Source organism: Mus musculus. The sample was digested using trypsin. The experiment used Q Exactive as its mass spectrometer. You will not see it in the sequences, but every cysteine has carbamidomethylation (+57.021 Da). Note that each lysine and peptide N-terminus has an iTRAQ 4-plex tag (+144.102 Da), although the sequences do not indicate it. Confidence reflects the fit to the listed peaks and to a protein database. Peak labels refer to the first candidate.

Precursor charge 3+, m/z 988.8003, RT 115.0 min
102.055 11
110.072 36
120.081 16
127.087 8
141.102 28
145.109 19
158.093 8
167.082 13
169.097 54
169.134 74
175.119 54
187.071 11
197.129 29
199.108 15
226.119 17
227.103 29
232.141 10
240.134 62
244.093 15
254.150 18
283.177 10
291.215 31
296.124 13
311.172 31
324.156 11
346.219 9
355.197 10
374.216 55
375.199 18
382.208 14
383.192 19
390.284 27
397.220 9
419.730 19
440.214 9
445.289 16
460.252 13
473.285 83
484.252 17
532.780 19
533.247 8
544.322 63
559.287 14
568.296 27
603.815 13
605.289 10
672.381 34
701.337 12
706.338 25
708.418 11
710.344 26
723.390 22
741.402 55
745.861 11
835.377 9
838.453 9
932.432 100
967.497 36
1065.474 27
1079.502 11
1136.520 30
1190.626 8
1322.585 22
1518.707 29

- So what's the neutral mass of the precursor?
  A neutral mass of 2963.379 Da follows from (m/z − 1.00728) × 3.

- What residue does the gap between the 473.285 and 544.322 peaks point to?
  Peak-to-peak difference 71.037; matches alanine (A), residue mass 71.037.

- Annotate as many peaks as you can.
  y1 +R (175.119), y3 +AE (375.199), y5 +TE (605.289), y6 +T (706.338), y7 +E (835.377), y8 +P (932.432), y9 +F (1079.502), y10 +G (1136.520), y12 +GE (1322.585), y14 +PV (1518.707), b3 +ASA (374.216), b4 +V (473.285), b5 +A (544.322), b6 +Q (672.381), b9 +S[Phospho]PE (1065.474), y1-NH3 (158.093), b7-H3PO4 (741.402), b8-H3PO4 (838.453), b9-H3PO4 (967.497), a3 (346.219), a4 (445.289), internal PA-CO (141.102), internal PA (169.097), internal PV-CO (169.134), internal GE (187.071), internal PV (197.129), internal PE-CO (199.108), internal PE (227.103), internal PAA (240.134), internal GEG (244.093), internal PVG (254.150), internal PAAA (311.172), internal PEP (324.156), internal PAAAA (382.208), internal PVGE (383.192), internal PVGEG (440.214), immonium E (102.055), immonium F (120.081), cleaved tag (145.109)

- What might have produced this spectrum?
  ASAVAQS[Phospho]PEPAAAAPVGEGFPETTEAER, very strong

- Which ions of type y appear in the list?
  y1, y3, y5, y6, y7, y8, y9, y10, y12 and y14.

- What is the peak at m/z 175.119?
  The m/z 175.119 peak is y1, meaning the last residue (R), charge 1+.

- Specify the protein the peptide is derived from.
  YEATS domain-containing protein 2 (Yeats2, Q3TUF7), residues 365 to 392.